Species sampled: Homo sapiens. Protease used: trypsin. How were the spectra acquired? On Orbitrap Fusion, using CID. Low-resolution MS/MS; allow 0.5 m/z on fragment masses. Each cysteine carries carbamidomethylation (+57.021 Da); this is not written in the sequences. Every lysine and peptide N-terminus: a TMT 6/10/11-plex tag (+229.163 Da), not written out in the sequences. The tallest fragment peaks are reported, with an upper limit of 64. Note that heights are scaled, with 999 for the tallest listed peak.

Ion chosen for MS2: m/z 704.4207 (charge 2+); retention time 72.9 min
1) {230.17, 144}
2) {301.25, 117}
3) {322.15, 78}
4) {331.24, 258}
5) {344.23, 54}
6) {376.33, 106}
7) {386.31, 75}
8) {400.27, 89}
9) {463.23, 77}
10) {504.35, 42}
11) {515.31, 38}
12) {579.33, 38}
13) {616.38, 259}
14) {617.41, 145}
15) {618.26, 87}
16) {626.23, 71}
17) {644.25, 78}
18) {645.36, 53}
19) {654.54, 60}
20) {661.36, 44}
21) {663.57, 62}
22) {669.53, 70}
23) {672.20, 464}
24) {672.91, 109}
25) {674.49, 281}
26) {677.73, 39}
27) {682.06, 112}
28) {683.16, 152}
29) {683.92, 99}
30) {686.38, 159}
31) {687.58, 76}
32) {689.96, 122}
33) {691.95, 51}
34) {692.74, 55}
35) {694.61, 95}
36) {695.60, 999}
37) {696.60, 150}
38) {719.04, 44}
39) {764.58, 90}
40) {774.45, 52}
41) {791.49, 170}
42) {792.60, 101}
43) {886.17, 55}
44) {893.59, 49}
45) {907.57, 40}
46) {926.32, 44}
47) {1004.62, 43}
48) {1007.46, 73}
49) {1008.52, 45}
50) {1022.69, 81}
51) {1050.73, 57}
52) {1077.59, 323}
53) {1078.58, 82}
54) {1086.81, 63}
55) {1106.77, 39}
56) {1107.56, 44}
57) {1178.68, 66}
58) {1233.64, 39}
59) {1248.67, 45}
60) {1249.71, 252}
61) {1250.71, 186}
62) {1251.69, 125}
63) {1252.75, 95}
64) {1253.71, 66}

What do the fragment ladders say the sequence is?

The 2+ precursor ion, m/z 704.4207, has neutral mass 1406.827 Da.

Beginning at water plus a proton (19.018), read the y ions from the C-terminus:
y1 376.33: +357.31 = K(+229.16)
y2 504.35: +128.02 = Q
y4 764.58: +260.23 = maybe E + M, or F + L/I, or L/I + M(+15.99), or P + Y; order not shown
y5 893.59: +129.01 = E
y6 1022.69: +129.10 = E
Interval from the last y ion to the full peptide (MH+): 385.14 = R with the terminal +229.16

b ladder, read from the N-terminal end, beginning with a proton (1.007):
b1 386.31: +385.30 = R with the terminal +229.16
b2 515.31: +129.00 = E
b3 644.25: +128.94 = E
b4 791.49: +147.24 = F
From the last b ion to the whole peptide (MH+ - H2O): 598.33 = residues not identified by this step

Between the cleavages of b 791.49 and y 504.35, by the precursor mass: 113.00 = L/I

The peptide that matches is REEFIQK, with a calculated mass of 1406.829 Da. The mass differences alone cannot distinguish L from I.

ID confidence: 0.99
Peak identities: 376.33: y_1, 504.35: y_2, 764.58: y_4, 893.59: y_5, 1022.69: y_6, 386.31: b_1, 515.31: b_2, 644.25: b_3, 791.49: b_4, 774.45: b_4-17, 616.38: a_3, 695.60: p-18^2, 792.60: b_4 M+1